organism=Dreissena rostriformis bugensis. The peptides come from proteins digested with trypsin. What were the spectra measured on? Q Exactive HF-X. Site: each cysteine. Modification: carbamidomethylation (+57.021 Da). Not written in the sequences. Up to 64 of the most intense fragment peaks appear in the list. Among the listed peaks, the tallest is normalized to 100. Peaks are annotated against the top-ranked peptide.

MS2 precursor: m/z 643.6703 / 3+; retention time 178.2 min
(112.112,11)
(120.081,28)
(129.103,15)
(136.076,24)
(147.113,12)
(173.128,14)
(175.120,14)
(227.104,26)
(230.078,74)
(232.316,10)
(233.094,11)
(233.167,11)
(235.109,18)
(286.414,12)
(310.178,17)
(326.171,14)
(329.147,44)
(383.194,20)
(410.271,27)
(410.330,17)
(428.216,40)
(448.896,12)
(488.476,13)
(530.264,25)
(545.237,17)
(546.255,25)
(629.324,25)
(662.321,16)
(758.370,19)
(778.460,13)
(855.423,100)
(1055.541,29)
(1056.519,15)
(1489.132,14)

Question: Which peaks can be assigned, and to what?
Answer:
| m/z | ion |
|---|---|
| 147.11 | y_1+ |
| 310.18 | y_2+ |
| 530.26 | y_4+ |
| 629.32 | y_5+ |
| 758.37 | y_6+ |
| 855.42 | y_7+ |
| 1055.54 | y_9+ |
| 230.08 | b_2+ |
| 329.15 | b_3+ |
| 428.22 | b_4+ |
| 662.32 | b_6+ |
| 129.10 | y_1-H2O+ |
| 227.10 | int PE |
| 235.11 | int SF |
| 326.17 | int PEV |
| 383.19 | int PEVG |
| 546.26 | int PEVGY |
| 120.08 | imm. F |
| 136.08 | imm. Y |

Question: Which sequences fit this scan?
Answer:
* DNVVSFLVSLPEVGYYK, probability 99%

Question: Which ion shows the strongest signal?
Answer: The ion y_7+ accounts for m/z 855.423: the last 7 residues (PEVGYYK), charge 1+.

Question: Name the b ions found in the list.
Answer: b2, b3, b4 and b6.